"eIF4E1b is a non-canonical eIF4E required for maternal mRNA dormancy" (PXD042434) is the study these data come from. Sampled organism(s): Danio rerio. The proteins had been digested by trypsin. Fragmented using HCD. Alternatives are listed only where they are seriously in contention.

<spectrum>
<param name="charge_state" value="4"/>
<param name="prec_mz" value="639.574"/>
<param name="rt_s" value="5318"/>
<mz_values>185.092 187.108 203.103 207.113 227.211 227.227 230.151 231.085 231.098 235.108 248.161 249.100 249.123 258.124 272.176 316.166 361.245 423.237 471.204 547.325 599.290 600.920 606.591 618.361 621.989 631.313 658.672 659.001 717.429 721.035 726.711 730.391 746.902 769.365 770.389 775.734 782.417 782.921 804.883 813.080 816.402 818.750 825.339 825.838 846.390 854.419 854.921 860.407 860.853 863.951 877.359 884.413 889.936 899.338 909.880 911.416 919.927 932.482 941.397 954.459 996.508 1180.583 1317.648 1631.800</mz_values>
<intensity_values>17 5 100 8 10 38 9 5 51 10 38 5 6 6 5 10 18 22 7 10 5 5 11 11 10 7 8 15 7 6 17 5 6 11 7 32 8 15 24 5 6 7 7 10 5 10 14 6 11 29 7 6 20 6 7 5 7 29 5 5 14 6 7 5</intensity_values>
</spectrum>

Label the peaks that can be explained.
y2 +TK = 248.161, y3 +L = 361.245, y4 +W = 547.325, y5 +A = 618.361, y6 +V = 717.429, y13^2 = 746.902, y14^2 +A = 782.417, y15^2 +Y = 863.951, y16^2 +H = 932.482, y16^3 = 621.989, y17^2 +Q = 996.508, y19^3 +SV = 726.711, y20^3 +F = 775.734, y21^3 +E = 818.750, b2 +TE = 231.098, b15^2 = 884.413, b16^2 +A = 919.927, y2-H2O = 230.151, b16-NH3^2 = 911.416, a2 = 203.103, internal SV = 187.108, internal FS-CO = 207.113, internal FS = 235.108, internal AW = 258.124, y14^2 isotope = 782.921

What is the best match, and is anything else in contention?
TEFSVQHYAGRVDYNAVAWLTK
Estimated confidence: very high